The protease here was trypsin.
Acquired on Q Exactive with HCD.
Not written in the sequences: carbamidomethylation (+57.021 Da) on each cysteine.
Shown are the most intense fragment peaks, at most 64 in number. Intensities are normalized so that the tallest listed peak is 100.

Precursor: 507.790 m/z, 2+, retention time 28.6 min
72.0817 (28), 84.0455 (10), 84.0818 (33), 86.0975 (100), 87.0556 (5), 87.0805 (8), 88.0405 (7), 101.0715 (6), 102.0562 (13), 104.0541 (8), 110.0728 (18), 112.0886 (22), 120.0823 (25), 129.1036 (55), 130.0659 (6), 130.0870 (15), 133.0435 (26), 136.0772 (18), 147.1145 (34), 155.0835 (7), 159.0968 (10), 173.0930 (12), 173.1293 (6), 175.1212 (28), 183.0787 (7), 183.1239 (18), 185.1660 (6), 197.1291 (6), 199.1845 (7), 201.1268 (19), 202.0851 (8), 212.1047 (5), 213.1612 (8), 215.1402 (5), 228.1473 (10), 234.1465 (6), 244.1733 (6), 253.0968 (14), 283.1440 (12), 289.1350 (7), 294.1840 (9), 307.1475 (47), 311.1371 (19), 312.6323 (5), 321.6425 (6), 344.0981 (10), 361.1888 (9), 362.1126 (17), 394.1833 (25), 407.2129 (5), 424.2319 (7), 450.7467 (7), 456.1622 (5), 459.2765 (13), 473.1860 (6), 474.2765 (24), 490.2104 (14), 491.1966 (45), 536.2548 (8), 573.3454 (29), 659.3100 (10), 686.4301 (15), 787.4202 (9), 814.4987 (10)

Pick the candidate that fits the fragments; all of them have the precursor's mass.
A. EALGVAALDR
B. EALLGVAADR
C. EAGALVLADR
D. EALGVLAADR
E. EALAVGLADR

EAGALVLADR, choice C. b and y ions that find a matching peak: 2 for A, 2 for B, 5 for C, 2 for D and 3 for E.

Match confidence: 99%
Assignments:
mz,ion
175.1212,y1
361.1888,y3
474.2765,y4
573.3454,y5
686.4301,y6
814.4987,y8
183.0787,b2-H2O
311.1371,b4-H2O
102.0562,a1
173.0930,a2
72.0817,imm V
84.0455,imm E-H2O
86.0975,imm L/I
88.0405,imm D
112.0886,imm R-NH3